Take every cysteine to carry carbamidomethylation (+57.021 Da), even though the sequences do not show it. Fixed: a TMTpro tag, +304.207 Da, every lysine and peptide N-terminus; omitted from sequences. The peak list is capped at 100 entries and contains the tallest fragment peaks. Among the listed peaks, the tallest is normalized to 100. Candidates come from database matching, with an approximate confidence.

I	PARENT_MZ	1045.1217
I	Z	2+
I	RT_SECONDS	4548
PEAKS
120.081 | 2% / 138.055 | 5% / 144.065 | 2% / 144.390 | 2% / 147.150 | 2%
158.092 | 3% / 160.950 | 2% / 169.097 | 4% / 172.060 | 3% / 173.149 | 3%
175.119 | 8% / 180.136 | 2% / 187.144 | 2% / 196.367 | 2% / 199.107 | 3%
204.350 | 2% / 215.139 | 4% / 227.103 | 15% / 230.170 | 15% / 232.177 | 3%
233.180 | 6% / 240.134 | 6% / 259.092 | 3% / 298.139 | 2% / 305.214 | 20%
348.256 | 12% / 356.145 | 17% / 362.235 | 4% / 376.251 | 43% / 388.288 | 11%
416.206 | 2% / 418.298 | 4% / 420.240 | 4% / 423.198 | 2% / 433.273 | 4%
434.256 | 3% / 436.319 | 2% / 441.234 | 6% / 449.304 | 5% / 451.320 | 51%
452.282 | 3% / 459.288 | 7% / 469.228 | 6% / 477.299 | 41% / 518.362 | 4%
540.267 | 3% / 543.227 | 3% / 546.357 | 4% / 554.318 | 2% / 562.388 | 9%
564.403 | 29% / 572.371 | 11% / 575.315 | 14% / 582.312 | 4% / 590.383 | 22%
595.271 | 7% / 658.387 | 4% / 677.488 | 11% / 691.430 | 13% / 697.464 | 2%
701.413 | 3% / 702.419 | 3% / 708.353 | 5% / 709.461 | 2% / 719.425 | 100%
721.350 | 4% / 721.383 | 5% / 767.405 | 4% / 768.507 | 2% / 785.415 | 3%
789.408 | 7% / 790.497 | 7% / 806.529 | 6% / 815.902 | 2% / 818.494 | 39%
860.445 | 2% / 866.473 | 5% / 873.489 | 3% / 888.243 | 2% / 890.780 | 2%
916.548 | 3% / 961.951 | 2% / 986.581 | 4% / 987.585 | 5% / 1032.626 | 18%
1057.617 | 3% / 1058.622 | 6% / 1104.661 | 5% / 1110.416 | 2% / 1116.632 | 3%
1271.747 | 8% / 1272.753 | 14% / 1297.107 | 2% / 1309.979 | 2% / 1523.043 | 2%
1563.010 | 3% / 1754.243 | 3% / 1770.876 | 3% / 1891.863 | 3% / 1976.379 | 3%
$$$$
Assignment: ATIEVPAAPEEILK (99%)
Formula: C83[13C]14H163N17[15N]4O28
Theoretical neutral mass: 2088.2328 Da
Precursor mass error: -1.9 ppm
Backbone bonds with an ion: 11 of 13
Marked peaks: 169.097 -> internal-PA, 187.144 -> internal-TI-CO, 199.107 -> internal-PE-CO, 215.139 -> internal-TI, 227.103 -> internal-PE, 240.134 -> internal-PAA, 259.092 -> internal-EE, 298.139 -> internal-APE, 305.214 -> whole tag, 348.256 -> a1, 356.145 -> internal-PEE, 376.251 -> b1, 449.304 -> a2, 451.320 -> y1, 459.288 -> b2-H2O, 469.228 -> internal-PEEI, 477.299 -> b2, 562.388 -> a3, 564.403 -> y2, 572.371 -> b3-H2O, 582.312 -> internal-PEEIL, 590.383 -> b3, 595.271 -> internal-PAAPEE, 677.488 -> y3, 691.430 -> a4, 701.413 -> b4-H2O, 719.425 -> b4, 790.497 -> a5, 806.529 -> y4, 818.494 -> b5, 986.581 -> b7, 1032.626 -> y6, 1057.617 -> b8, 1271.747 -> y9

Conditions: The origin of the sample is Rattus norvegicus. Sample conditions: material: whole brain. Protease for the digest: trypsin. Fragmentation was carried out by HCD, with Orbitrap Fusion as the instrument.